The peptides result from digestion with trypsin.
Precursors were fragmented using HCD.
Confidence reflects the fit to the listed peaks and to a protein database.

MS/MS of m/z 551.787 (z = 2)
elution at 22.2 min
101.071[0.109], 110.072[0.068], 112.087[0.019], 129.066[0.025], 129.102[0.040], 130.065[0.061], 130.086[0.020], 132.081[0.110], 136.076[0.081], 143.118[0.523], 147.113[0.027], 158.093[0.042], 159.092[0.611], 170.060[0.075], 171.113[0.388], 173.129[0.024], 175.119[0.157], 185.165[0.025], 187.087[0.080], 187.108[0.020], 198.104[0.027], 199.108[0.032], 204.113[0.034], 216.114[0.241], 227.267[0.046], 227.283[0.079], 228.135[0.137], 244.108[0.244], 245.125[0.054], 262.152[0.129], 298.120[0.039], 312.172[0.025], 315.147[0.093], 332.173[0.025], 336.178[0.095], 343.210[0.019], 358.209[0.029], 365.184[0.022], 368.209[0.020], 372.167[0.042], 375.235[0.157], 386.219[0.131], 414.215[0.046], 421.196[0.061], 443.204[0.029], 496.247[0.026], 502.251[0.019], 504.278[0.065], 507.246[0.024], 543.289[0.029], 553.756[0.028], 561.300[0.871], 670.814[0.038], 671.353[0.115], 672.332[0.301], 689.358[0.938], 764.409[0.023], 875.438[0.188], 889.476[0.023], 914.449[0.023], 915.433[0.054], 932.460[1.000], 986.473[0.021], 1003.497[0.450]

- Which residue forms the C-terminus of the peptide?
  R, arginine.

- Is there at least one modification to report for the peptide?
  No modification to report.

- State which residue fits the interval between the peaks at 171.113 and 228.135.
  Spacing 57.022 -> glycine (G), residue mass 57.021.

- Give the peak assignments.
  y1 +R at 175.119 | y2 +S at 262.152 | y3 +I at 375.235 | y4 +E at 504.278 | y5 +G at 561.300 | y6 +Q at 689.358 | y7 +W at 875.438 | y8 +G at 932.460 | y9 +A at 1003.497 | y9^2 at 502.251 | b2 +VA at 171.113 | b3 +G at 228.135 | b4 +W at 414.215 | y1-NH3 at 158.093 | y2-NH3 at 245.125 | y3-NH3 at 358.209 | y5-H2O at 543.289 | y6-H2O at 671.353 | y6-NH3 at 672.332 | y6-H2O^2 at 336.178 | y8-H2O at 914.449 | y8-NH3 at 915.433 | y9-NH3 at 986.473 | a2 at 143.118 | a4 at 386.219 | int AG at 129.066 | int GW-CO at 216.114 | int GW at 244.108 | int WQ at 315.147 | int GWQ at 372.167 | int AGWQ at 443.204 | immonium Q at 101.071 | immonium R-NH3 at 112.087 | immonium W at 159.092

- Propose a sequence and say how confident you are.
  {"VAGWQGEISR": "99%"}

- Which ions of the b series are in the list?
  b2, b3 and b4.

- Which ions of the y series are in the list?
  y1, y2, y3, y4, y5, y6, y7, y8 and y9.

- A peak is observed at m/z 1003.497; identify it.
  Assignment for m/z 1003.497: y9, i.e. the last 9 residues (AGWQGEISR), charge 1+.

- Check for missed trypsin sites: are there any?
  The peptide contains none.